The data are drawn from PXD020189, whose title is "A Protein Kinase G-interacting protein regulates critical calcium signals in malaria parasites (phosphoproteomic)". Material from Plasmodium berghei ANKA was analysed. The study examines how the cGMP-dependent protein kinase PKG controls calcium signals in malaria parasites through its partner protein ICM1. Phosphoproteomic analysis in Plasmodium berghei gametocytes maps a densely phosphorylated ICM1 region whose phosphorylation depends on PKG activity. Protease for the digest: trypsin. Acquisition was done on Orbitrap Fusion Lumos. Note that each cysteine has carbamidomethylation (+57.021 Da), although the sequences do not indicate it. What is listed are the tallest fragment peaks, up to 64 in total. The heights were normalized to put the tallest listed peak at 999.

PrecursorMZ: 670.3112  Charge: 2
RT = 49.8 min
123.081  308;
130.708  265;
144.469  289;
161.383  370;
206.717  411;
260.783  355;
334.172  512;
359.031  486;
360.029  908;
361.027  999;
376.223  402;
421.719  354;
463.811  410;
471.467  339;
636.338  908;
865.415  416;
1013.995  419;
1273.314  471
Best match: [-17.0265]-QYISNDPYTQK
Confidence in the match: 0.90
Mods: cyclisation to pyroglutamate on the N-terminus | Formula: C60H86N14O21 | Calculated mass: 1338.6092 Da | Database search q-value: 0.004 | From protein: Probable ATP-dependent 6-phosphofructokinase (PBANKA_0816400, A0A509AID9) | Residues: 690-700
Annotation:
123.081  308 = unknown;
130.708  265 = unknown;
144.469  289 = unknown;
161.383  370 = unknown;
206.717  411 = unknown;
260.783  355 = unknown;
334.172  512 = unknown;
359.031  486 = unknown;
360.029  908 = unknown;
361.027  999 = unknown;
376.223  402 = y3;
421.719  354 = unknown;
463.811  410 = unknown;
471.467  339 = unknown;
636.338  908 = y5;
865.415  416 = y7;
1013.995  419 = unknown;
1273.314  471 = unknown